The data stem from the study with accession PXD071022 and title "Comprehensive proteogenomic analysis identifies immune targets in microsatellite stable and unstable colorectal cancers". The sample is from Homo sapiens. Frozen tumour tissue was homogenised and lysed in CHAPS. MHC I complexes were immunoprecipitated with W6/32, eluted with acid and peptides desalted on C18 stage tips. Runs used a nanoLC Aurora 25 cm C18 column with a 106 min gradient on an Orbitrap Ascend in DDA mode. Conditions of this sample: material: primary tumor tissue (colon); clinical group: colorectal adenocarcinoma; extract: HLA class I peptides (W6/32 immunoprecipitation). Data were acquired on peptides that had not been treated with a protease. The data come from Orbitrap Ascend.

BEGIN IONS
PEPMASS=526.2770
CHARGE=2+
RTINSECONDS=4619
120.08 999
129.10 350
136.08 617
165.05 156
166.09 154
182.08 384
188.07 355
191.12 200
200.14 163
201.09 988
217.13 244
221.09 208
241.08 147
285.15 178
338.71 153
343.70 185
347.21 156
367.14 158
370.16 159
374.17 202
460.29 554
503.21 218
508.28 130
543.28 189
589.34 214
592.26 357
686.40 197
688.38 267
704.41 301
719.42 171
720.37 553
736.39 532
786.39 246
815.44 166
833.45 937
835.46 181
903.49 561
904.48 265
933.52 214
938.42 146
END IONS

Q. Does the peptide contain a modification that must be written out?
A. No, nothing to report.

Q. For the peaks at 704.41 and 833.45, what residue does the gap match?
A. Between the peaks lies a gap of 129.04, matching glutamate (E), for which the residue mass is 129.04.

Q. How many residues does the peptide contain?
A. 9 residues.

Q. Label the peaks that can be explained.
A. 120.08 -> imm(F) | 191.12 -> a2 | 200.14 -> internal AK | 201.09 -> y2-18 | 343.70 -> b6-18^2+ | 347.21 -> b3 | 374.17 -> internal PFE | 460.29 -> b4 | 503.21 -> internal PFEE | 592.26 -> y5 | 686.40 -> b6-18 | 704.41 -> b6 | 815.44 -> b7-18 | 833.45 -> b7 | 904.48 -> y8

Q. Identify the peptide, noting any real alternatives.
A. {"FAKIPFEEA": 0.99}

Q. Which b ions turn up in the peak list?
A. b3, b4, b6 and b7.

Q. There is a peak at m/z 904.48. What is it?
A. m/z 904.48 is y8: the last 8 residues (AKIPFEEA), charge 1+.

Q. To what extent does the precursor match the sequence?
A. The m/z calculates to 526.2766, so the error is +0.8 ppm.

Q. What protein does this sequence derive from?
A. Sentrin-specific protease 6 (SENP6, Q9GZR1), residues 580 to 588.